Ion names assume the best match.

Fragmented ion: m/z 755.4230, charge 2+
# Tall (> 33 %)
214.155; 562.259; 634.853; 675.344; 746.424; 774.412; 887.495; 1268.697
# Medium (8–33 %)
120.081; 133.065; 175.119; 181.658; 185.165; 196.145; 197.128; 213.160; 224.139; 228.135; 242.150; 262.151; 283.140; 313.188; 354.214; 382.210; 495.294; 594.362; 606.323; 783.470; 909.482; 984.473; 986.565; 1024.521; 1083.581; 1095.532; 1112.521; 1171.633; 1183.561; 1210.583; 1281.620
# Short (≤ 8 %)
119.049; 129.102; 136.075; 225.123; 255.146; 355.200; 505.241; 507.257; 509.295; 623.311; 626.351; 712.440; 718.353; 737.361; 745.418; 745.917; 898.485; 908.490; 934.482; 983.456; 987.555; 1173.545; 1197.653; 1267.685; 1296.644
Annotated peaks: 175.119 = y1+ +R; 262.151 = y2+ +S; 505.241 = y5+ +GGE; 562.259 = y6+ +G; 675.344 = y7+ +L; 774.412 = y8+ +V; 887.495 = y9+ +L; 986.565 = y10+ +V; 1268.697 = y13+ +PGQ; 634.853 = y13++; 242.150 = b2+ +QL; 224.139 = b2-H2O+; 225.123 = b2-NH3+; 507.257 = b5-NH3+; 606.323 = b6-NH3+; 214.155 = a2+; 746.424 = p-H2O++; 185.165 = int VL-CO; 213.160 = int VL; 228.135 = int QV; 283.140 = int PGQ; 382.210 = int PGQV; 495.294 = int PGQVL; 594.362 = int PGQVLV
Proposed sequence: QLPGQVLVLGGGESR
Assignment confidence: 0.99
Not ruled out: none
Mods: none
Theoretical neutral mass: 1508.8311 Da
Mass error: +0.2 ppm
From protein: Possible bifunctional enzyme long-chain acyl-CoA synthase and lipase (Rv1683, O33185)
Organism: Mycobacterium tuberculosis
Residues the ladder does not order: Q1-L2, P3-Q5, G11-E13
Probably co-isolated: QLAIGQDAPIEVVR/2 at m/z 754.92, with 313.188 = b3+; 712.440 = y6+; 783.470 = y7+; 1083.581 = y10+

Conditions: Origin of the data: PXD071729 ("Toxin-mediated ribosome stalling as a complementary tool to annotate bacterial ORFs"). Source organism: Mycobacterium tuberculosis H37Rv. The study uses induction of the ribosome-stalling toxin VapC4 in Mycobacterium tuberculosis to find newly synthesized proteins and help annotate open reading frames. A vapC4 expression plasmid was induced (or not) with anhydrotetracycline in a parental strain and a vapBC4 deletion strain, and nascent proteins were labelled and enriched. The peptides come from proteins digested with trypsin. The mass spectrometer used for acquisition was Orbitrap Eclipse.